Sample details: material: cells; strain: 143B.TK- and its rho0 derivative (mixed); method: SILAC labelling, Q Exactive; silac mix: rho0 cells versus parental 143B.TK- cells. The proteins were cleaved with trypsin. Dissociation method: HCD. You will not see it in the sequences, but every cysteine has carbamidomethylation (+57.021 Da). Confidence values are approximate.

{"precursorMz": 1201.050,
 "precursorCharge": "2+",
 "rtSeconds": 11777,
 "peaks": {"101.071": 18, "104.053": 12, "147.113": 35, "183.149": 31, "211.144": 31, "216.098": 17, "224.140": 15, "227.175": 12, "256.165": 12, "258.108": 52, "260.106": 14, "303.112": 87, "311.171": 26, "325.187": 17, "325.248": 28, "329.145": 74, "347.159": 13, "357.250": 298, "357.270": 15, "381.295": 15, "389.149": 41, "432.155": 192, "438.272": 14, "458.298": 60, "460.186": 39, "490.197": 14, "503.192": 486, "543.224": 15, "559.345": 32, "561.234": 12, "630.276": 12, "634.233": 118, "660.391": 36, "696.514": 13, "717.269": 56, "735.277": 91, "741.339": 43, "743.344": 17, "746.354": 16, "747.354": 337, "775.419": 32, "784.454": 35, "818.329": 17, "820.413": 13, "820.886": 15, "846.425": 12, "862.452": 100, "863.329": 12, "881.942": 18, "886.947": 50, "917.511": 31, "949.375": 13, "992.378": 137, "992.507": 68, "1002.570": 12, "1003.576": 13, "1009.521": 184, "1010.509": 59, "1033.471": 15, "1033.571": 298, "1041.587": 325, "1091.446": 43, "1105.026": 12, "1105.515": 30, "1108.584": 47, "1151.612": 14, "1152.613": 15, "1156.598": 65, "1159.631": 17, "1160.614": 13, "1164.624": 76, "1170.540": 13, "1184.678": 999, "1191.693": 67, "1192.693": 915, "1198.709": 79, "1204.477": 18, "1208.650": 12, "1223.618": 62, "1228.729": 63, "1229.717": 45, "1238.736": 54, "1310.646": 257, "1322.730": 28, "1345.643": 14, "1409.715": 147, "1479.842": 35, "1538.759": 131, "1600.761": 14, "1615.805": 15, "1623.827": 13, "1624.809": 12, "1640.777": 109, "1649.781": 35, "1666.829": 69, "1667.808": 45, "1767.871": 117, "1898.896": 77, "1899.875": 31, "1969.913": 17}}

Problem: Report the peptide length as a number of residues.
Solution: Peptide length = 21 residues.

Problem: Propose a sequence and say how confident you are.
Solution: [+43.0058]-MQEAMTQEVSDVFSDTTTPIK
Confidence: 0.99

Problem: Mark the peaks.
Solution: 503.192 b4, 357.250 y3, 1310.646 y12, 432.155 b3, 1009.521 y9, 1409.715 y13, 992.378 b8, 1538.759 y14, 634.233 b5, 1767.871 y16, 862.452 y8, 735.277 b6, 303.112 b2, 1898.896 y17, 329.145 int QEA, 1666.829 y15, 1223.618 y11, 458.298 y4, 717.269 b6-H2O, 1108.584 y10, 1091.446 b9, 460.186 int QEAM, 660.391 y6, 147.113 y1, 1649.781 y15-NH3, 559.345 y5, 775.419 y7, 1105.515 y20-NH3++, 101.071 Imm-Q, 490.197 int MTQE, 104.053 Imm-M, 1105.026 y20-H2O++

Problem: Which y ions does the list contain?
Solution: y1, y3, y4, y5, y6, y7, y8, y9, y10, y11, y12, y13, y14, y15, y16 and y17.

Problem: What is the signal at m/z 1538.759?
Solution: m/z 1538.759 is assigned as y14, that is, the last 14 residues (EVSDVFSDTTTPIK), charge 1+.